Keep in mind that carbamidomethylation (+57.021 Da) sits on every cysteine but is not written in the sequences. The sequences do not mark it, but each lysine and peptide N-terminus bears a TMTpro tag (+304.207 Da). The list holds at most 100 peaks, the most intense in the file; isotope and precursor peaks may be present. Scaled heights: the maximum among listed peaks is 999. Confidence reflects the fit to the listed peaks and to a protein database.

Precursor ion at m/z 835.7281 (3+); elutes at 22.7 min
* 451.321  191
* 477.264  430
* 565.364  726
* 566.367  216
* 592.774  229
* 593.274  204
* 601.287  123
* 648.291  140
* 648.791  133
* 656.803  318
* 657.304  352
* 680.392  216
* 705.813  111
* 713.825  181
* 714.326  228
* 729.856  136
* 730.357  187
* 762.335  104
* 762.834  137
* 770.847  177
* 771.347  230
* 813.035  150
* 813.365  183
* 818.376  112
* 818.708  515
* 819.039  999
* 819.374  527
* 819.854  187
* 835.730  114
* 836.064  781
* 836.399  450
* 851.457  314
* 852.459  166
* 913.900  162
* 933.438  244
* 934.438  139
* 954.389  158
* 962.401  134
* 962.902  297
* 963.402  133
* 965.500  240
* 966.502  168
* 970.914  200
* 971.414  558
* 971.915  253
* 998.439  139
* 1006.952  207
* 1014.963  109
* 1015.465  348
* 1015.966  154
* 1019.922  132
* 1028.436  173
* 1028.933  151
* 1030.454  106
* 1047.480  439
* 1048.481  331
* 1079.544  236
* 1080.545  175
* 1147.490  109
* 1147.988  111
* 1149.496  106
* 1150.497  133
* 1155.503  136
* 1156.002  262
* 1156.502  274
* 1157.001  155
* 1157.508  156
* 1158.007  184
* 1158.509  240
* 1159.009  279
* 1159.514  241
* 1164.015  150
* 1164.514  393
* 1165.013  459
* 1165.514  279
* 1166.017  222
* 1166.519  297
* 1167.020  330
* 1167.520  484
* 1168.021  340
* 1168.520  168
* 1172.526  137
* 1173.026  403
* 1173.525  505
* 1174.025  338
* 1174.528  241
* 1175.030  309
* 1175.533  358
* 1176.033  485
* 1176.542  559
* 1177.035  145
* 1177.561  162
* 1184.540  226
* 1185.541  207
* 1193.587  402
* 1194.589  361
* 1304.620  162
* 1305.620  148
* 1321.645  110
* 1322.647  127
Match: GDNNNNNHQNNNGNDNK (0.99)
Mass error: -0.4 ppm | Bond coverage: 11 of 16 | From protein: Aminopeptidase N (M1AAP, O96935)
Marked peaks:
y1	451.32
b2	477.26
y2	565.36
y2+i	566.37
b8(2+)	592.77
b8(2+)+i	593.27
b9-17(2+)	648.29
b9-17(2+)+i	648.79
b9(2+)	656.80
b9(2+)+i	657.30
y3	680.39
b10(2+)	713.83
b10(2+)+i	714.33
y10(2+)	729.86
y10(2+)+i	730.36
b11-17(2+)	762.34
b11-17(2+)+i	762.83
b11(2+)	770.85
b11(2+)+i	771.35
precursor(3+)	835.73
y5	851.46
y5+i	852.46
b6	933.44
b6+i	934.44
b15-17(2+)	962.40
b15-17(2+)+i	962.90
b15-17(2+)+2i	963.40
y6	965.50
y6+i	966.50
b15(2+)	970.91
y15(2+)	1014.96
b7-17	1030.45
b7	1047.48
b7+i	1048.48
y7	1079.54
y7+i	1080.55
b8	1184.54
b8+i	1185.54
y8	1193.59
y8+i	1194.59
y9-17	1304.62
y9-17+i	1305.62
y9	1321.65
y9+i	1322.65

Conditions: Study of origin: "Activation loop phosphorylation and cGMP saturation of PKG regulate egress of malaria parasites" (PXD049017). This sample is of Plasmodium falciparum 3D7 origin. The proteins were cleaved with trypsin. Acquisition details: instrument Orbitrap Eclipse, fragmentation CID.